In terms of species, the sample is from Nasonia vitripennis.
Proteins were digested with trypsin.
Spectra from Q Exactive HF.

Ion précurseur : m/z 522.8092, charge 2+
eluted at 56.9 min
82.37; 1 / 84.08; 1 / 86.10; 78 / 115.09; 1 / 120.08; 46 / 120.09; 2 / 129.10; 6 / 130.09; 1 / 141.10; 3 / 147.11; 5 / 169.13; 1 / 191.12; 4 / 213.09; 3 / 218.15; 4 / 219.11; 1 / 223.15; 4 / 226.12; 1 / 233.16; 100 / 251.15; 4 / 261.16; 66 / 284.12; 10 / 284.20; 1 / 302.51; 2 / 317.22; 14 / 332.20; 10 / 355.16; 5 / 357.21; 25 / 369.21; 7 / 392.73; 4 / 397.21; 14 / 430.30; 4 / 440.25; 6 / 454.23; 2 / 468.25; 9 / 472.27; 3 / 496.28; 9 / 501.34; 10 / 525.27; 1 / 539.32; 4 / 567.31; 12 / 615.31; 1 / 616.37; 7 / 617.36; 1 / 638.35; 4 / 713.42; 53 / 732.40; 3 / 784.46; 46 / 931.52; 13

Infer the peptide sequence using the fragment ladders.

A precursor at m/z 522.8092 with charge 2+ means a neutral mass of 1043.604 Da.

Reading the y ions from the C-terminus, with water plus a proton (19.018) as the start:
y1 147.11: +128.09 = K
y2 218.15: +71.04 = A
y3 317.22: +99.07 = V
y4 430.30: +113.08 = L/I
y5 501.34: +71.04 = A
y6 616.37: +115.03 = D
y7 713.42: +97.05 = P
y8 784.46: +71.04 = A
y9 931.52: +147.06 = F
What is left from the last y ion to MH+: 113.09 = L/I

b series (read from the N-terminus; start 1.007, a proton):
b2 261.16: +260.15 = a gap that fits F + L/I (order open)
b3 332.20: +71.04 = A
b? 615.31: +283.11 = a stretch that the mass alone does not identify

The peptide matched here is IFAPDAIVAK; its mass is calculated as 1043.602 Da. Note that the steps do not separate L from I.

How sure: firm, 99%
Marked peaks: 84.08 -> imm. K-NH3, 86.10 -> imm. L/I, 120.08 -> imm. F, 129.10 -> y1-H2O+, 130.09 -> y1-NH3+, 147.11 -> y1+, 191.12 -> int(FA-CO), 213.09 -> int(PD), 218.15 -> y2+, 219.11 -> int(FA), 233.16 -> a2+, 261.16 -> b2+, 284.12 -> int(APD), 284.20 -> int(AIV), 317.22 -> y3+, 332.20 -> b3+, 355.16 -> int(APDA), 357.21 -> y7++, 392.73 -> y8++, 397.21 -> int(PDAI), 430.30 -> y4+, 496.28 -> int(PDAIV), 501.34 -> y5+, 567.31 -> int(PDAIVA), 615.31 -> b6+, 616.37 -> y6+, 713.42 -> y7+, 784.46 -> y8+, 931.52 -> y9+